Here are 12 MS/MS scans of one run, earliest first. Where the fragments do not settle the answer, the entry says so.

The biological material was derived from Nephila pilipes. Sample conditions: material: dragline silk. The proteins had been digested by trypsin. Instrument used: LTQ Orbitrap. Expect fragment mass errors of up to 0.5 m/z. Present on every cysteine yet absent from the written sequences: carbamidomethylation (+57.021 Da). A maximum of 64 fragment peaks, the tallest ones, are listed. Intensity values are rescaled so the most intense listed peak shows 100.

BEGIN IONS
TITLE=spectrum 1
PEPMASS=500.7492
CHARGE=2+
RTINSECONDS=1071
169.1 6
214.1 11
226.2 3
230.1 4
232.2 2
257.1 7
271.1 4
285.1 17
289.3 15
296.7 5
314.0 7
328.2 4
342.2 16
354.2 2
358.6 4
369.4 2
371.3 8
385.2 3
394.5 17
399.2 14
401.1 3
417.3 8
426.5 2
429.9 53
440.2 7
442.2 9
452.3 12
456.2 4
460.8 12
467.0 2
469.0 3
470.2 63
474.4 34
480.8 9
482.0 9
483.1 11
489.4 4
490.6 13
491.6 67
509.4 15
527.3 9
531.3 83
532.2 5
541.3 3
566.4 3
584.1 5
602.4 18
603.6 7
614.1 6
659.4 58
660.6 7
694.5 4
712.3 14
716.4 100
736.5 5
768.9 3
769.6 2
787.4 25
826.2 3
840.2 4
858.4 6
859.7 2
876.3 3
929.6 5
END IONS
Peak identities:
232.2 → y2 +GR
289.3 → y3 +G
417.3 → y4 +Q
474.4 → y5 +G
531.3 → y6 +G
602.4 → y7 +A
659.4 → y8 +G
716.4 → y9 +G
787.4 → y10 +A
394.5 → y10^2
858.4 → y11 +A
429.9 → y11^2
929.6 → y12 +A
214.1 → b3 +AAA
285.1 → b4 +A
342.2 → b5 +G
399.2 → b6 +G
470.2 → b7 +A
527.3 → b8 +G
712.3 → b10 +GQ
826.2 → b12 +GG
271.1 → y3-H2O
452.3 → b7-H2O
509.4 → b8-H2O
566.4 → b9-H2O
257.1 → a4
442.2 → a7
491.6 → p-H2O^2
532.2 → y6+i
603.6 → y7+i
Possible identities:
* AAAAGGAGGQGGR [99%]
Order taken from the database: none

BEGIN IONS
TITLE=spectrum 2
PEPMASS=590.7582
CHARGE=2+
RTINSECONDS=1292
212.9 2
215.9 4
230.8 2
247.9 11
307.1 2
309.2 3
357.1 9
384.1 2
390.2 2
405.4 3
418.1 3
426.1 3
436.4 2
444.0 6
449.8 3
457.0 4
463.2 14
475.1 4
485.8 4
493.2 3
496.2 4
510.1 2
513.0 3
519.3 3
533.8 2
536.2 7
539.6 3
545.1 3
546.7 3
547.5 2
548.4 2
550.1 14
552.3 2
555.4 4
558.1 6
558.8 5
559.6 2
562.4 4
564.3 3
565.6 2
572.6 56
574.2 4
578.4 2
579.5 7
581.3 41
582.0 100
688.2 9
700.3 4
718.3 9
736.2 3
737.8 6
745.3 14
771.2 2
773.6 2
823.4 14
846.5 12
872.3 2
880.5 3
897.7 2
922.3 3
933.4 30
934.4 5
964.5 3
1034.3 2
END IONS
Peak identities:
463.2 → y4
688.2 → y6 +PQ
745.3 → y7 +G
846.5 → y8 +T
933.4 → y9 +S
247.9 → b2 +SC
493.2 → b5 +STG
718.3 → b7 +PQ
1034.3 → b10 +GQM
574.2 → y5-NH3
418.1 → b4-H2O
475.1 → b5-H2O
700.3 → b7-H2O
307.1 → a3
582.0 → p-H2O^2
934.4 → y9+i
Possible identities:
* SCSTGPQGQMK [99%]
Order taken from the database: S1-C2, P6-Q7, G8-M10

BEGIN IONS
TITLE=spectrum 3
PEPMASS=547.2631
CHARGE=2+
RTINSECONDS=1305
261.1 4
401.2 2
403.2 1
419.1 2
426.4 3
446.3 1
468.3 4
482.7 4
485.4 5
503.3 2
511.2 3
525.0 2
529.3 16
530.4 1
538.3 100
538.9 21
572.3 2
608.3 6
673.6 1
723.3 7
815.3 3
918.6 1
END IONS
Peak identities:
261.1 → y3 +GGK
608.3 → y6 +TMD
723.3 → y7 +N[+0.9840]
426.4 → y8^2 +K
482.7 → y9^2 +L
468.3 → b4-H2O
815.3 → b7-H2O
538.3 → p-H2O^2
Possible identities:
* ELKN[+0.9840]TMDGGK [98%]
Order taken from the database: T5-D7, G8-K10

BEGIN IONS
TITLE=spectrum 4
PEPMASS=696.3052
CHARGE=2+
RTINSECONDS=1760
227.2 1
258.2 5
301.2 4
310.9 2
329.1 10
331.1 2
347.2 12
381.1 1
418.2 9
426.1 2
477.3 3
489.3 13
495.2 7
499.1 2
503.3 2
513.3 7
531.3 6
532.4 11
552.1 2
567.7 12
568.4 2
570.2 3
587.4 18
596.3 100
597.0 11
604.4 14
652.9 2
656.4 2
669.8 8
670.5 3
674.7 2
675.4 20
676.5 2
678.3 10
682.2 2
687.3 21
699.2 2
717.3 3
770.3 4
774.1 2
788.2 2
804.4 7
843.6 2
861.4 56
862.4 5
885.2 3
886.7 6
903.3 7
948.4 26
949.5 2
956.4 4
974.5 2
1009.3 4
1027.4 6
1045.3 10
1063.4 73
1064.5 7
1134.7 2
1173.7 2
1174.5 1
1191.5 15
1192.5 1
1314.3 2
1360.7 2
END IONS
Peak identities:
347.2 → y3 +GDR
418.2 → y4 +A
489.3 → y5 +A
604.4 → y6 +D
675.4 → y7 +A
804.4 → y8 +E
861.4 → y9 +G
948.4 → y10 +S
1063.4 → y11 +N[+0.9840]
532.4 → y11^2
567.7 → y12^2 +A
1191.5 → y13 +G
596.3 → y13^2
652.9 → y14^2 +L
258.2 → b3 +SLG
531.3 → b6 +AN[+0.9840]S
717.3 → b8 +GE
903.3 → b10 +AD
1045.3 → b12 +AA
1173.7 → y13-H2O
513.3 → b6-H2O
570.2 → b7-H2O
699.2 → b8-H2O
770.3 → b9-H2O
956.4 → b11-H2O
1027.4 → b12-H2O
301.2 → a4
329.1 → b4 or y3-H2O
587.4 → y13-H2O^2 or y6-NH3
687.3 → p-H2O^2
676.5 → y7+i
862.4 → y9+i
949.5 → y10+i
1064.5 → y11+i
1192.5 → y13+i
Possible identities:
* SLGAN[+0.9840]SGEADAAGDR [99%]
Order taken from the database: G13-R15

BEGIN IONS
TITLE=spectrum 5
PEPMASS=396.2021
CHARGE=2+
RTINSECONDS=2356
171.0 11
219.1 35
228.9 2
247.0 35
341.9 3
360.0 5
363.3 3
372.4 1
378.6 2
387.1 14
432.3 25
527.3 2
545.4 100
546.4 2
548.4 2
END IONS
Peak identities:
432.3 → y4
545.4 → y5 +I
247.0 → b2 +DM
360.0 → b3 +I
341.9 → b3-H2O
219.1 → a2
387.1 → p-H2O^2
546.4 → y5+i
Possible identities:
* DMIN[+0.9840]GLK [65%]
* another sequence or form [35%]

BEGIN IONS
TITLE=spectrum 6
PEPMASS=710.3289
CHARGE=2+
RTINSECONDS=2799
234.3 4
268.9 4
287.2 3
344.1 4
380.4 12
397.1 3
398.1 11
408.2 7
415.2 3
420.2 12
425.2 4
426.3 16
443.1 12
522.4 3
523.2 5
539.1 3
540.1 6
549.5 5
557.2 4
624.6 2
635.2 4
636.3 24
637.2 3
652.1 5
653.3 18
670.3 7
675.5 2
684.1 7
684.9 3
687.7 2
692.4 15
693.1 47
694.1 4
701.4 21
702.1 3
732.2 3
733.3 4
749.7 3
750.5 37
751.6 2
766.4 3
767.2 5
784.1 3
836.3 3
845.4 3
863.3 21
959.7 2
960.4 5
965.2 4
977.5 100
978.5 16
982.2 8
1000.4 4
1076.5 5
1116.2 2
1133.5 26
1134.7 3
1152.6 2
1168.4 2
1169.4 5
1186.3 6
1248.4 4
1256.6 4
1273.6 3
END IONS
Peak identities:
420.2 → y3 +WSK
636.3 → y5 +SE
750.5 → y6 +N
863.3 → y7 +L
977.5 → y8 +N
1076.5 → y9 +V
1133.5 → y10 +G
344.1 → b4
443.1 → b5 +V
557.2 → b6 +N
670.3 → b7 +L
1000.4 → b10 +NSE
1273.6 → b12 +WS
733.3 → y6-NH3
845.4 → y7-H2O
960.4 → y8-NH3
425.2 → b5-H2O
426.3 → b5-NH3
540.1 → b6-NH3
766.4 → b8-H2O
1168.4 → b11-H2O
1169.4 → b11-NH3
415.2 → a5
653.3 → y12^2 or b7-NH3
701.4 → p-H2O^2
637.2 → y5+i
751.6 → y6+i
978.5 → y8+i
1134.7 → y10+i
Possible identities:
* NGN[+0.9840]GVNLNSEWSK [80%]
* N[+0.9840]GNGVNLNSEWSK [20%]

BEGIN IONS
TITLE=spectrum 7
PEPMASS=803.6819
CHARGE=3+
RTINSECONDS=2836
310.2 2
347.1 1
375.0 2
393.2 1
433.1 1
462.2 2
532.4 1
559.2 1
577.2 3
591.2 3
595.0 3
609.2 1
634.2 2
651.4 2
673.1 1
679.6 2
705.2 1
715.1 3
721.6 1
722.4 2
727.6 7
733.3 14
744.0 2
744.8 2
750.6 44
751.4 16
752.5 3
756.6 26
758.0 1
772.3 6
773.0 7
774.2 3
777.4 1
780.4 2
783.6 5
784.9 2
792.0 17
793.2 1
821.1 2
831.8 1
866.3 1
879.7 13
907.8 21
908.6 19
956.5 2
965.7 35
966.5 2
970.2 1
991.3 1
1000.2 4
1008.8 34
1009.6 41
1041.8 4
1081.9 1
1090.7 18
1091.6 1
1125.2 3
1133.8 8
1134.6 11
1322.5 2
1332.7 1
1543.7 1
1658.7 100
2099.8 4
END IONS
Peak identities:
310.2 → y2 +YK
1543.7 → y14
772.3 → y14^2
1658.7 → y15 +N[+0.9840]
907.8 → y17^2 +GV
965.7 → y18^2 +D
1008.8 → y19^2 +S
1090.7 → y20^2 +Y
727.6 → y20^3
1133.8 → y21^2 +S
756.6 → y21^3
393.2 → b4
595.0 → b6 +SD
866.3 → b9 +GVN[+0.9840]
2099.8 → b21
956.5 → y18-H2O^2
750.6 → y21-H2O^3
375.0 → b4-H2O
577.2 → b6-H2O
733.3 → b8-H2O
879.7 → y16^2 or b18^2
Possible identities:
* AASYSDGVN[+0.9840]GEMYAGAGRPDEYK [95%]
Order taken from the database: G7-V8, G10-E21, Y22-K23

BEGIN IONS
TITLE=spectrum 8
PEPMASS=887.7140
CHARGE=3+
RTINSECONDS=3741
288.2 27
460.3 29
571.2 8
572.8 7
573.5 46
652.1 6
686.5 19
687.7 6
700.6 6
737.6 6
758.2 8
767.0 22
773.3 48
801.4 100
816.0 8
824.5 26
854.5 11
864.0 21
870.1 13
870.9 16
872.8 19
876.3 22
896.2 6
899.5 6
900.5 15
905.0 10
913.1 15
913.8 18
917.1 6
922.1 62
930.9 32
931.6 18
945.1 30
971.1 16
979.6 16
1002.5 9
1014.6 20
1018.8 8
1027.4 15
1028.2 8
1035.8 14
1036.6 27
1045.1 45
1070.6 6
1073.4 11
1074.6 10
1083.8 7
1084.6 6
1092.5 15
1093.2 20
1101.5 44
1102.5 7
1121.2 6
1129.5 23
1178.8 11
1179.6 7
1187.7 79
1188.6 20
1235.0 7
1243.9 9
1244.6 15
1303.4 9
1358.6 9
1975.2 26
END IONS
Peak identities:
288.2 → y2 +LR
460.3 → y4 +GD
573.5 → y5 +L
686.5 → y6 +I
801.4 → y7 +D
900.5 → y8 +V
1014.6 → y9 +N
1129.5 → y10 +N[+0.9840]
1244.6 → y11 +D
1358.6 → y12 +N
737.6 → y13^2 +D
945.1 → y17^2
1002.5 → y18^2 +D
571.2 → b5
773.3 → b7 +SD
1073.4 → b10 +N[+0.9840]GQ
1303.4 → b12 +DD
652.1 → b12^2
767.0 → b14^2 +ND
824.5 → b15^2 +N[+0.9840]
930.9 → b17^2 +NV
1045.1 → b19^2 +DI
1101.5 → b20^2 +L
1187.7 → b22^2 +GD
1243.9 → b23^2 +L
922.1 → b17-H2O^2
979.6 → b18-H2O^2
1092.5 → b20-H2O^2
1121.2 → b21-H2O^2
1235.0 → b23-H2O^2
872.8 → b16-NH3^2 or b16-H2O^2
1178.8 → b22-H2O^2 or b22-NH3^2
Possible identities:
* GRDNQSDN[+0.9840]GQDDNDN[+0.9840]NVDILGDLR [70%]
* GRDNQSDNGQ[+0.9840]DDNDN[+0.9840]NVDILGDLR [20%]

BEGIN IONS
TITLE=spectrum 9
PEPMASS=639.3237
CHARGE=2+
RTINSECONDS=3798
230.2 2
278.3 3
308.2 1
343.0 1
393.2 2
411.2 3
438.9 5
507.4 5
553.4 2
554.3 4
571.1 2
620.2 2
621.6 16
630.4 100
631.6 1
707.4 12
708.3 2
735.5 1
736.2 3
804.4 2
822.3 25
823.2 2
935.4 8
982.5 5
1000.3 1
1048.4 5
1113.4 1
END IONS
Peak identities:
278.3 → y2 +MK
393.2 → y3 +D
707.4 → y6 +SIN
822.3 → y7 +N[+0.9840]
935.4 → y8 +I
1048.4 → y9 +L
804.4 → y7-H2O
553.4 → b5-H2O
554.3 → b5-NH3
982.5 → b9-H2O
630.4 → p-H2O^2
708.3 → y6+i
823.2 → y7+i
Possible identities:
* QTLIN[+0.9840]SINDMK [99%]
Order taken from the database: Q1-T2, S6-N8, M10-K11

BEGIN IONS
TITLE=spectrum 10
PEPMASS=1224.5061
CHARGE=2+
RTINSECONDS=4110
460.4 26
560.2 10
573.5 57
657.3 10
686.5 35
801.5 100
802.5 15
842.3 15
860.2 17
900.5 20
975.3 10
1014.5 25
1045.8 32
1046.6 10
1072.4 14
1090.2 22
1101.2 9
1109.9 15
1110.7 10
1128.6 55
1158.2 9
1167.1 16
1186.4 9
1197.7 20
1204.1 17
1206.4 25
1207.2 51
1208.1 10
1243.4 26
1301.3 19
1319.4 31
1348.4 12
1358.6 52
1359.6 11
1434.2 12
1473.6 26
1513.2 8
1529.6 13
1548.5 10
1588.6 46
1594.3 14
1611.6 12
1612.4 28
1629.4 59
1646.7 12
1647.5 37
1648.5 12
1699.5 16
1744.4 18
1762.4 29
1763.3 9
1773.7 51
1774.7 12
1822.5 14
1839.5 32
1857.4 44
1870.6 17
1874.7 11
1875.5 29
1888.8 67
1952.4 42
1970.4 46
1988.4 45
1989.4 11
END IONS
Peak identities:
460.4 → y4
573.5 → y5 +L
686.5 → y6 +I
801.5 → y7 +D
900.5 → y8 +V
1014.5 → y9 +N
1128.6 → y10 +N
1243.4 → y11 +D
1358.6 → y12 +N[+0.9840]
1473.6 → y13 +D
1588.6 → y14 +D
1773.7 → y16 +GQ
1888.8 → y17 +N[+0.9840]
1045.8 → y19^2 +SD
1109.9 → y20^2 +Q
1167.1 → y21^2 +N
560.2 → b5
860.2 → b8 +N[+0.9840]GQ
975.3 → b9 +D
1090.2 → b10 +D
1434.2 → b13 +N[+0.9840]DN
1548.5 → b14 +N
1647.5 → b15 +V
1762.4 → b16 +D
1875.5 → b17 +I
657.3 → b6-H2O
842.3 → b8-H2O
1072.4 → b10-H2O
1629.4 → b15-H2O
1744.4 → b16-H2O
802.5 → y7+i
1359.6 → y12+i
1648.5 → b15+i
1763.3 → b16+i
1774.7 → y16+i
Possible identities:
* DNQSDN[+0.9840]GQDDN[+0.9840]DNNVDILGDLR [65%]
* DNQSDN[+0.9840]GQDDNDN[+0.9840]NVDILGDLR [25%]

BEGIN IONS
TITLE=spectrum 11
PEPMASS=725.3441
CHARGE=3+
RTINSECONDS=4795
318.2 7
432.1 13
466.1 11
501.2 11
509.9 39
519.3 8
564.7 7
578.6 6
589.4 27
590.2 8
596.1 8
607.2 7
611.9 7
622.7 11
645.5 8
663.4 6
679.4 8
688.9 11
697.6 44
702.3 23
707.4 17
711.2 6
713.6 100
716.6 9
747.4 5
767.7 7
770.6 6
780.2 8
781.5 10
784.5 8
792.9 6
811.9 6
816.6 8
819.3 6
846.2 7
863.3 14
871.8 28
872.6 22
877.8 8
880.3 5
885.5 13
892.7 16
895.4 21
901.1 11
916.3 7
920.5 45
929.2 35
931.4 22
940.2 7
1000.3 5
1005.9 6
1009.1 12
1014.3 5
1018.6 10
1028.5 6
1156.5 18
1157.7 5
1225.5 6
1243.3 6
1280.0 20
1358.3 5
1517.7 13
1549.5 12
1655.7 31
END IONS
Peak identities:
589.4 → y6
702.3 → y7 +L
816.6 → y9 +GG
931.4 → y10 +N[+0.9840]
466.1 → y10^2
1018.6 → y11 +S
509.9 → y11^2
611.9 → y13^2 +GF
697.6 → y15^2 +DG
1655.7 → y18 +GGF
871.8 → y19^2 +S
318.2 → b3 +GFL
432.1 → b4 +N
519.3 → b5 +S
780.2 → b8 +GGF
895.4 → b9 +D
1156.5 → b12 +GGF
578.6 → b12^2
1243.3 → b13 +S
622.7 → b13^2
901.1 → b19^2
1014.3 → b22^2 +GGL
688.9 → y15-H2O^2
819.3 → y18-H2O^2
1225.5 → b13-H2O
784.5 → b17-H2O^2
920.5 → b20-H2O^2
863.3 → y19-NH3^2 or y19-H2O^2
929.2 → y20^2 or b20^2
590.2 → y6+i
Possible identities:
* GFLNSGGFDGGFSN[+0.9840]GGLNTGGLK [95%]
Order taken from the database: G1-L3, G6-F8, G11-F12, N18-T19, G20-L22

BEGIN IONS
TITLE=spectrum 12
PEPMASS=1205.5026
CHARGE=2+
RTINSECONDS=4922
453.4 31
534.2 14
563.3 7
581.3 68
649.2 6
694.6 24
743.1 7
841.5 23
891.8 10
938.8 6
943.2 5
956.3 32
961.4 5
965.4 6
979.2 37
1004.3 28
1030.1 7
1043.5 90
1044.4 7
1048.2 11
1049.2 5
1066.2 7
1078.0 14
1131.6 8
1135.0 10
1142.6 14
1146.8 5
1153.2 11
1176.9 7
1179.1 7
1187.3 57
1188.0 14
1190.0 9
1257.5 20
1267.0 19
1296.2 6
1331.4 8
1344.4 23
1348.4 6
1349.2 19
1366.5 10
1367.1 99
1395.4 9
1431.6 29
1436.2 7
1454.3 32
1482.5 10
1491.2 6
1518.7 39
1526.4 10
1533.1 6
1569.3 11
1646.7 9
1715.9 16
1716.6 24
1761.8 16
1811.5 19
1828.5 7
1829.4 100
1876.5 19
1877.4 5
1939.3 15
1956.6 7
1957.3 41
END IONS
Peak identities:
453.4 → y3 +FMR
581.3 → y4 +Q
694.6 → y5 +L
841.5 → y6 +F
956.3 → y7 +D
1043.5 → y8 +S
1142.6 → y9 +V
1257.5 → y10 +D
1344.4 → y11 +S
1431.6 → y12 +S
1518.7 → y13 +S
1646.7 → y14 +Q
1761.8 → y15 +D
1876.5 → y16 +D
938.8 → y16^2
1004.3 → y17^2 +M
1078.0 → y18^2 +F
534.2 → b5
649.2 → b6 +D
979.2 → b9 +DQS
1066.2 → b10 +S
1153.2 → b11 +S
1454.3 → b14 +DVS
1569.3 → b15 +D
1716.6 → b16 +F
1829.4 → b17 +L
563.3 → y4-H2O
961.4 → b9-H2O
1048.2 → b10-H2O
1811.5 → b17-H2O
1044.4 → y8+i
1877.4 → y16+i
Possible identities:
* TN[-17.0265]GFMDDQSSSDVSDFLQFMR [70%]
* another sequence or form [30%]